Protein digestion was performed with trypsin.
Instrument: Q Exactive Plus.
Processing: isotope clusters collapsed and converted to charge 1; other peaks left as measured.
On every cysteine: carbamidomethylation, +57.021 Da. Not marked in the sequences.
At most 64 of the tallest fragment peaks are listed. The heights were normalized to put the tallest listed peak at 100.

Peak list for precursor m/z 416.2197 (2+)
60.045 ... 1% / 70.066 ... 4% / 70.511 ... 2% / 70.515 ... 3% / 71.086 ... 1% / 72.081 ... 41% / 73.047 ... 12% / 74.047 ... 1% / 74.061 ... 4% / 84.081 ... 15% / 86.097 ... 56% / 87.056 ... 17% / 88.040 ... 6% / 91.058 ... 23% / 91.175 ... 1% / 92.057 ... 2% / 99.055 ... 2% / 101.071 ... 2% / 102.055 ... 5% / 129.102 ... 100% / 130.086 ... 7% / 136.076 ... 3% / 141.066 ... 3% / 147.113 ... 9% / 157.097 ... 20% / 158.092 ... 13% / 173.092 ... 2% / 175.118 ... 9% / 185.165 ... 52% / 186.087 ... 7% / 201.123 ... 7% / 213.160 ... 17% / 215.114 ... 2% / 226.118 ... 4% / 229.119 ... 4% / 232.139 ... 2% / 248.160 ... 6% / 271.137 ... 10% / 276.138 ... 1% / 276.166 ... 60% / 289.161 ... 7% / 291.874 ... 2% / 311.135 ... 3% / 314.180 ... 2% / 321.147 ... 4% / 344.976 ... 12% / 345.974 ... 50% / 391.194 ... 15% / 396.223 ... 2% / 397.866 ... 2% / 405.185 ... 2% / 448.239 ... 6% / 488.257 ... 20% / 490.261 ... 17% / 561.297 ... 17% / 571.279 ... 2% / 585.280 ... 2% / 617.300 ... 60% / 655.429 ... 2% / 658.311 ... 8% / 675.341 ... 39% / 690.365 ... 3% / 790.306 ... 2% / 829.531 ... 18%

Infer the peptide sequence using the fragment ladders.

The precursor, m/z 416.2197 with charge state 2+, has neutral mass 830.425 Da.

y ions read from the C-terminal end; the starting point is water plus a proton (19.018):
y1 175.118: +156.100 = R
y2 276.166: +101.048 = T
y3 391.194: +115.028 = D
y4 490.261: +99.067 = V
y5 561.297: +71.036 = A
y6 675.341: +114.044 = N
Step from the last y ion to MH+: 156.09 = maybe R, or G + V; order not shown

b series, N-terminal residue first, counted from a proton (1.007):
b? 157.097: +156.090 = maybe R, or G + V; order not shown
b? 271.137: +114.040 = N

Partial sequence: [gap 156.090]NAVDTR.

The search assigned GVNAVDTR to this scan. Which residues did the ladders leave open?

156.090 Da is GV, whose residues add up to 156.090.
The whole peptide comes to 830.425 Da, against 830.425 measured.

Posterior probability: 99%
What each peak is: y1+ (175.12), y2+ (276.17), y3+ (391.19), y4+ (490.26), y5+ (561.30), y6+ (675.34), b2+ (157.10), b3+ (271.14), y1-NH3+ (158.09), y6-NH3+ (658.31), a2+ (129.10), internal NA (186.09), V immonium (72.08), T immonium (74.06), N immonium (87.06), D immonium (88.04)